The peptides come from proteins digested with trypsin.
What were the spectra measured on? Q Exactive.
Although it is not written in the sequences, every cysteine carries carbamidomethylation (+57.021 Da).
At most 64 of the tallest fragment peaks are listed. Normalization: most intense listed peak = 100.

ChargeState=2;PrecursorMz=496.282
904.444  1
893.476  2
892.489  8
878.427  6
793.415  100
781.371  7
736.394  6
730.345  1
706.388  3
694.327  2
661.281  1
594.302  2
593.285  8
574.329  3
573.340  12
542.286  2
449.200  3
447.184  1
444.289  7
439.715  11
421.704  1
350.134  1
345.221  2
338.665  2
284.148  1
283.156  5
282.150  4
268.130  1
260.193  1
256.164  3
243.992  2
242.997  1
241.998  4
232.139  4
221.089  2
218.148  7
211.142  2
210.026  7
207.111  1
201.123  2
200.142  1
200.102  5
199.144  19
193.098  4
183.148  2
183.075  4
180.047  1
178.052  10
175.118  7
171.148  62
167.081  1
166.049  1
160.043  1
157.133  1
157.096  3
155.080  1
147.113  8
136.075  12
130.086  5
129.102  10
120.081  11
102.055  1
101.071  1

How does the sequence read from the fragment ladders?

Precursor record: m/z 496.282 | charge 2+ | neutral mass 990.549 Da.

In the y series, reading runs from the C-terminus and begins at water plus a proton (19.018):
y1 175.118: +156.100 = R
y2 232.139: +57.021 = G
y3 345.221: +113.082 = L/I
y4 444.289: +99.068 = V
y5 573.340: +129.051 = E
y6 736.394: +163.054 = Y
y7 793.415: +57.021 = G
y8 892.489: +99.074 = V
MH+ - last y ion: 99.07 = V

The b series goes from the N-terminus, and its starting value is a proton (1.007):
b2 199.144: +198.137 = a gap consistent with V + V
b3 256.164: +57.020 = G

Matched to VVGYEVLGR, 990.550 Da calc. Note that the steps do not separate L from I.

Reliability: 99%
Peak annotations: 102.06 is Imm-E; 129.10 is int. VG-CO; 136.08 is Imm-Y; 157.10 is int. VG; 171.15 is a2; 175.12 is y1; 193.10 is int. GY-CO; 199.14 is b2; 221.09 is int. GY; 232.14 is y2; 256.16 is b3; 345.22 is y3; 350.13 is int. GYE; 444.29 is y4; 449.20 is int. VGYE; 573.34 is y5; 736.39 is y6; 793.42 is y7; 892.49 is y8